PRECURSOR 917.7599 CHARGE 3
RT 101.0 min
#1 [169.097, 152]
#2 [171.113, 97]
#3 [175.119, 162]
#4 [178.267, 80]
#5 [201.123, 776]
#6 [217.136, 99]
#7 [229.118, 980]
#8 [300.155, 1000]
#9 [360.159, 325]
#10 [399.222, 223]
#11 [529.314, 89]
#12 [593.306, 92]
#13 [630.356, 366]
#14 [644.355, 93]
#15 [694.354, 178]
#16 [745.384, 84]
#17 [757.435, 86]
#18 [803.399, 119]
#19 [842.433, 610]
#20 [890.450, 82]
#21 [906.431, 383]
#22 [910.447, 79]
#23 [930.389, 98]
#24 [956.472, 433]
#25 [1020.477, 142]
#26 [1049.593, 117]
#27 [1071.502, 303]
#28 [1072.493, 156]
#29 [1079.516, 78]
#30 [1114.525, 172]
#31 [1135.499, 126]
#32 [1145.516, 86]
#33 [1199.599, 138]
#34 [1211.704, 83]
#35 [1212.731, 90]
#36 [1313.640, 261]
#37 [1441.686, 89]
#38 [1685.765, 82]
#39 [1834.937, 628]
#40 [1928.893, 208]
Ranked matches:
* DLAVMLDMLDEQNKDNPDTAM[+15.9949]TVR (90%)
Modified residues: oxidation on M21
Molecular formula: C112H187N31O43S3
Precursor error: +0.6 ppm
Bond coverage: 9 of 23
Residues the ladder does not order: D1-L2, M5-K14, P17-D18, A20-V23
Fragment assignments: internal-AV at 171.113, y1 at 175.119, a2 at 201.123, b2 at 229.118, b3 at 300.155, internal-MLD at 360.159, b4 at 399.222, y5 at 593.306, y6-CH4SO at 630.356, y6 at 694.354, y7-CH4SO at 745.384, y8-CH4SO at 842.433, y8 at 906.431, y9-CH4SO at 956.472, y9 at 1020.477, y10-CH4SO at 1071.502, y10 at 1135.499, y11-CH4SO at 1199.599, y12-CH4SO at 1313.640, y15-CH4SO at 1685.765

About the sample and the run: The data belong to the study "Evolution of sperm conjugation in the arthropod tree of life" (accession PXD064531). The sample: organism: Cuerna striata; material: spermatostyles (pooled from several males); extract: SDS-PAGE gel slice, in-gel tryptic digest; fraction: gel slice 4. Cleaved with trypsin. Instrument | Orbitrap Fusion Lumos.